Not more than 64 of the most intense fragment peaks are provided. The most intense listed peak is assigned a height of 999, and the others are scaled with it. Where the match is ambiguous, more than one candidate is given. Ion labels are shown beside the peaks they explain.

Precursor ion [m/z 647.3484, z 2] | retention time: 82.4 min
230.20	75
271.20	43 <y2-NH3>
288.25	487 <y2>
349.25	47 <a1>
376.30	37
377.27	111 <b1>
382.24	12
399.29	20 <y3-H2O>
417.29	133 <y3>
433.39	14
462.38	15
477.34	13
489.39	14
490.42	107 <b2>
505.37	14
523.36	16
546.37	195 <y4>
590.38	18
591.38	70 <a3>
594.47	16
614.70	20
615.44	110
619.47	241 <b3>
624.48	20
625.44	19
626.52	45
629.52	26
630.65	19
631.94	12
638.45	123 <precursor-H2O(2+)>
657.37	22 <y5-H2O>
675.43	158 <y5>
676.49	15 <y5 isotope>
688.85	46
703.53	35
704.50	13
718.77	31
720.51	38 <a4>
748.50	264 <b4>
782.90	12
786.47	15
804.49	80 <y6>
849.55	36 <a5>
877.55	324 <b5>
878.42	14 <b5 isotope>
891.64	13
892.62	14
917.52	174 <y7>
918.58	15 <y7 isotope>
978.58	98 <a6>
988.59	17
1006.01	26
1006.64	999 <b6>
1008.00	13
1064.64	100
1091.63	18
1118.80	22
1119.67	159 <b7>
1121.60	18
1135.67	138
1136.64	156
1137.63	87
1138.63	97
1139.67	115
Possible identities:
1. (tmt)-FLEEEELR, probability 99%
Modified residues: a TMT 6/10/11-plex tag on the N-terminus | Theoretical neutral mass: 1292.6815 Da | Share of listed intensity explained: 73% | From protein: Centrosomal protein of 63 kDa (CEP63, Q96MT8) | Species: Homo sapiens | Measured neutral mass: 1292.682 Da | Order not fixed by the main ion series: none

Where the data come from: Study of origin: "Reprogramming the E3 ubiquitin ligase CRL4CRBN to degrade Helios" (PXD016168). Source organism: Homo sapiens. Sample details: run type: fraction series; strain: Jurkat; material: cells; health: T-cell acute lymphoblastic leukemia cell line; time: 4 hours; tmt channels: vehicle (DMSO) x3, ALV1 1 µM, ALV2 1 µM; fraction: 16. Proteins were cut into peptides with trypsin. Spectra were acquired by CID fragmentation; the instrument was Orbitrap Fusion Lumos. Low-resolution MS/MS; allow 0.5 m/z on fragment masses.